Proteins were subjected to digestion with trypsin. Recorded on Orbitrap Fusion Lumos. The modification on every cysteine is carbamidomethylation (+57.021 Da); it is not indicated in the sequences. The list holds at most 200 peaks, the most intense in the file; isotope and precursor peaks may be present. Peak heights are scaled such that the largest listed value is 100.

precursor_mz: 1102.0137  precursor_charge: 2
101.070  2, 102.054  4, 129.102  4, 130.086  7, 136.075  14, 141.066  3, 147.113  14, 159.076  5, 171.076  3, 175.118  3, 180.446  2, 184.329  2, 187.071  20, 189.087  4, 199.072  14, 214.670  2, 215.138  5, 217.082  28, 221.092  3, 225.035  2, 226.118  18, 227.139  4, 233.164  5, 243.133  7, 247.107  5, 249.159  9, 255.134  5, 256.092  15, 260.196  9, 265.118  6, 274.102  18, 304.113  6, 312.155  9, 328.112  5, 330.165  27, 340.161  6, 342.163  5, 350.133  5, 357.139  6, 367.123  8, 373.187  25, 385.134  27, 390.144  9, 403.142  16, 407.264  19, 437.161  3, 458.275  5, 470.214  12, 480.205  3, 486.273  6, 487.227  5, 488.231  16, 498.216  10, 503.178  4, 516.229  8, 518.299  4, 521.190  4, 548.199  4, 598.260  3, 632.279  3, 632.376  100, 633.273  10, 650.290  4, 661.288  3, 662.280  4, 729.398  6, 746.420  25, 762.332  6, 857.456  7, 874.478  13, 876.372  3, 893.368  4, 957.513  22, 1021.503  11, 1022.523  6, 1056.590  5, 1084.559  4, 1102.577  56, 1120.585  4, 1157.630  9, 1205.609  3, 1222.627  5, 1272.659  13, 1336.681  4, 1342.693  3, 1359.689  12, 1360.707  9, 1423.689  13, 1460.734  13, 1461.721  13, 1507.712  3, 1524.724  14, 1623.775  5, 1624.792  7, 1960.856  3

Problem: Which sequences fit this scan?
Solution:
#1 GESELYTSDTVM[Oxidation]QNPQFIK	0.99

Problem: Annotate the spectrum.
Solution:
ion	m/z
immonium Q	101.070
immonium E	102.054
y1-H2O+	129.102
y1-NH3+	130.086
immonium Y	136.075
y1+	147.113
a2+	159.076
internal TS-H2O	171.076
b2+	187.071
internal TS	189.087
internal ES-H2O	199.072
internal EL-CO	215.138
internal ES	217.082
internal PQ	226.118
internal EL	243.133
internal YT-H2O	247.107
b3-H2O+	256.092
y2+	260.196
internal YT	265.118
b3+	274.102
internal TSD	304.113
internal SEL-H2O	312.155
internal SEL	330.165
internal QNP	340.161
internal PQF	373.187
b4-H2O+	385.134
internal M[Oxidation]QN	390.144
b4+	403.142
y3+	407.264
internal PQFI	486.273
internal NPQF	487.227
b5-H2O+	498.216
b5+	516.229
y4-NH3+	518.299
y5+	632.376
b6-H2O+	661.288
y6-NH3+	729.398
y6+	746.420
b7-H2O+	762.332
y7-NH3+	857.456
y7+	874.478
y8-CH4SO+	957.513
y8+	1021.503
y9+	1120.585
y10-CH4SO+	1157.630
y11-CH4SO+	1272.659
y12-CH4SO+	1359.689
y12+	1423.689
y13-CH4SO+	1460.734
y13-NH3+	1507.712
y13+	1524.724

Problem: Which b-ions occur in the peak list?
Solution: b2, b3, b4 and b5.

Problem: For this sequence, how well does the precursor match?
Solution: Referenced to the computed m/z of 1102.0148, the error is -1.0 ppm.

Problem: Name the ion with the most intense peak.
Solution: m/z 632.376 corresponds to y5+, i.e. the last 5 residues (PQFIK), charge 1+.